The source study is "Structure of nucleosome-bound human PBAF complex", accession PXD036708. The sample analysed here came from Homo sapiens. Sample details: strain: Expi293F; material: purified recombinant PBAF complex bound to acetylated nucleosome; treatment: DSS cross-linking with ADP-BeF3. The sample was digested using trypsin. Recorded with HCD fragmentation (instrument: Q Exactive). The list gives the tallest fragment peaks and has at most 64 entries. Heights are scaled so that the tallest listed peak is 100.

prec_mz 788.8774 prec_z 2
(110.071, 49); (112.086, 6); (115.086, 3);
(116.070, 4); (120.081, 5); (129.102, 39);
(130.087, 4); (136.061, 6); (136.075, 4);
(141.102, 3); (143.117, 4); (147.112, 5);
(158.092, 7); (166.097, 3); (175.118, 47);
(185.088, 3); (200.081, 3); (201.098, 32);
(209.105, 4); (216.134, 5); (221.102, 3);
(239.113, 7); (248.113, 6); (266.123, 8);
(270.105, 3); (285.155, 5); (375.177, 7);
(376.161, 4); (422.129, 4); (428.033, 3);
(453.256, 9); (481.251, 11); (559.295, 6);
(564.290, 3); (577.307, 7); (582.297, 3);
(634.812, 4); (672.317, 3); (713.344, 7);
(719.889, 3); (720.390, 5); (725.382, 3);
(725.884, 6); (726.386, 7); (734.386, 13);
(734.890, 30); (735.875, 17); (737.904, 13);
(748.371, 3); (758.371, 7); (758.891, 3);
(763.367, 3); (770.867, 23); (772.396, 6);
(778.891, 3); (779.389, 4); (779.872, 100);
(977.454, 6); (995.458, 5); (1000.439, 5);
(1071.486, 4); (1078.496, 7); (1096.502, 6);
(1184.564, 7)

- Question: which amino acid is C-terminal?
  Arginine, written R.

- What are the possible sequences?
  1. SKGAHTTMADALW[Dioxidation]R | 0.90

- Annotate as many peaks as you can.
  110.071 H immonium | 112.086 R-NH3 immonium | 158.092 y1-NH3 | 175.118 y1 | 209.105 int. AH | 216.134 b2 | 221.102 int. HT-H2O | 239.113 int. HT | 266.123 int. GAH | 375.177 y2-H2O | 376.161 y2-NH3 | 453.256 a5 | 481.251 b5 | 559.295 y4-H2O | 564.290 b6-H2O | 577.307 y4 | 582.297 b6 | 672.317 y12-H2O++ | 763.367 y6 | 779.872 parent-H2O++ | 977.454 y8-H2O | 995.458 y8 | 1000.439 b10 | 1071.486 b11 | 1078.496 y9-H2O | 1096.502 y9 | 1184.564 b12

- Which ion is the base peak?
  That's parent-H2O++ at m/z 779.872, in other words the whole peptide after loss of water.

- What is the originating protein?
  Protein polybromo-1 (PBRM1, Q86U86), residues 1655 to 1668.

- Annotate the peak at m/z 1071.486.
  For m/z 1071.486, the assignment is b11: the first 11 residues (SKGAHTTMADA), charge 1+.